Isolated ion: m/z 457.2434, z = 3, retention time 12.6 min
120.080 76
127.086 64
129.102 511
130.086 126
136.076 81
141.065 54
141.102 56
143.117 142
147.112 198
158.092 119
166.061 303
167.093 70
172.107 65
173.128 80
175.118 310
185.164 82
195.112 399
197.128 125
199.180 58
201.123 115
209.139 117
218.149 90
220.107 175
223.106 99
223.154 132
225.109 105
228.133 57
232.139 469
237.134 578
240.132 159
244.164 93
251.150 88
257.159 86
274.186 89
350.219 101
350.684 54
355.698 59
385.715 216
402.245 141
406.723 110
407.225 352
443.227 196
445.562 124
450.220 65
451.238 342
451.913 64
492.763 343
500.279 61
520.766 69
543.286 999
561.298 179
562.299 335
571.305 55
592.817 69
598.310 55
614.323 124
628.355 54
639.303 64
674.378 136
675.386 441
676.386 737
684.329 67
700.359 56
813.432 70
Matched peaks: y10^2 (543.286), y2 (232.139), y9^2 (492.763), precursor-18^3 (451.238), y1 (175.118), y7^2 (385.715), y8^2 (443.227), y4 (402.245), y6 (614.323), a1 (158.092), a2 (257.159), y11^2 (592.817), VAG internal (228.133), b11^2 (598.310)
Proposed sequence: (cam)-QVTVDRPDVAGR, highly likely
Matched intensity: 32% | Backbone bonds with an ion: 9 of 11 | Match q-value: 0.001 | Observed mass: 1368.708 Da | Residues whose order the peaks leave open: P7-D8, V9-A10

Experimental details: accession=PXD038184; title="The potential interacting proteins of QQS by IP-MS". Organism of origin: Arabidopsis thaliana. The sample: material: anthers; time: flower stage 12-15; extract: immunoprecipitate. The protein sample was treated with trypsin for digestion. Acquisition details: instrument LTQ, fragmentation HCD.